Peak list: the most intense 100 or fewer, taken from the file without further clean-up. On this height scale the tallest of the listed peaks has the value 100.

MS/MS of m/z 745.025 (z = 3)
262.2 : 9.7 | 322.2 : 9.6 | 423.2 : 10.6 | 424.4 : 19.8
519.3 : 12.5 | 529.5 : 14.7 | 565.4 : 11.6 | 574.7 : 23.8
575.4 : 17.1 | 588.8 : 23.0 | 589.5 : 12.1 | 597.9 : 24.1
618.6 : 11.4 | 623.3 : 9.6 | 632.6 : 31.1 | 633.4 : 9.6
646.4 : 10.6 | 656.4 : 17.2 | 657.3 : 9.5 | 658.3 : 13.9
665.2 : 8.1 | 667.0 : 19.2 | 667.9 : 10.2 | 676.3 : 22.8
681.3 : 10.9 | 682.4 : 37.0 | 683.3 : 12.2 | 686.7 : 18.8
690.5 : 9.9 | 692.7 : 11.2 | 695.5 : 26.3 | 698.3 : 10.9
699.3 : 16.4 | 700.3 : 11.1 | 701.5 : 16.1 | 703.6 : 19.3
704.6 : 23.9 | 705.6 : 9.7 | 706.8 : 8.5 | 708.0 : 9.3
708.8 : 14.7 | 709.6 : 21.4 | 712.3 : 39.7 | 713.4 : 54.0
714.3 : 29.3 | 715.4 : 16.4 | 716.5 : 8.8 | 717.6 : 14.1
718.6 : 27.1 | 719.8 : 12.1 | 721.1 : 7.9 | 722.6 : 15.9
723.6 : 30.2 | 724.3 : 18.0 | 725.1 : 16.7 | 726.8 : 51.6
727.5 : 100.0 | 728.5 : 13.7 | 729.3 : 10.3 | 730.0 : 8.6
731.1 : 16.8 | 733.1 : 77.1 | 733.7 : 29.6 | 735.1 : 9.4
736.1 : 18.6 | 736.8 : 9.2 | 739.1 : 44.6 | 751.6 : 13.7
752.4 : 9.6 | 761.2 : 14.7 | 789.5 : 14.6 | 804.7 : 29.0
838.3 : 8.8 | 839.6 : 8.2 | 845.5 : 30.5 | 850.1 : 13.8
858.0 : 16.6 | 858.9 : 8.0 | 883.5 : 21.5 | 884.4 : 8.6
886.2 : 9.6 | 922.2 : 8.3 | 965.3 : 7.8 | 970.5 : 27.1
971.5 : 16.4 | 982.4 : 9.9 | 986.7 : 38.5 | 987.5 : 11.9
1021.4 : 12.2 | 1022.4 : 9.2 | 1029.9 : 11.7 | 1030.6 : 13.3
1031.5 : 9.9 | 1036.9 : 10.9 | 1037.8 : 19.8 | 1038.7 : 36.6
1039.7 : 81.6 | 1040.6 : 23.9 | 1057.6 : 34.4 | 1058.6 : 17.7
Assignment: [TMTpro]-GPYESGSGHSSGLGHQESR [0.99]
Formula: C86[13C]7H142N28[15N]2O34 | Calculated mass: 2232.0480 Da | Explained intensity: 32% | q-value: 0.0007 | Source protein: Hornerin (HRNR, Q86YZ3) | Position in protein: 572-590 | Species: Homo sapiens | Neutral mass: 2232.053 Da
Marked peaks: 262.2 [y2]; 519.3 [y4]; 529.5 [y10++]; 597.9 [y11++]; 632.6 [b10++]; 656.4 [y5]; 657.3 [y5 13C]; 698.3 [y14++]; 704.6 [b12++]; 713.4 [y6]; 714.3 [y6 13C]; 739.1 [parent-H2O+++]; 751.6 [b4]; 761.2 [b13++]; 789.5 [b14++]; 858.0 [b15++]; 883.5 [y8]; 884.4 [y8 13C]; 922.2 [b16++]; 970.5 [y9]; 971.5 [y9 13C]; 982.4 [b7]; 986.7 [b17++]; 1039.7 [b8]; 1040.6 [b8 13C]; 1057.6 [y10]; 1058.6 [y10 13C]

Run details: Sample source (organism): Homo sapiens. Sample conditions: strain: HEK293A; material: cells; extract: streptavidin pulldown of biotinylated proteins; multiplexed conditions: Galphaq(Q209L)-TurboID, Galphaq(wild type)-TurboID, TurboID-CaaX control. Protease for the digest: trypsin. The instrument in this experiment was Orbitrap Fusion; ions were fragmented by CID. Fragments were measured at unit resolution, so match them within 0.5 m/z.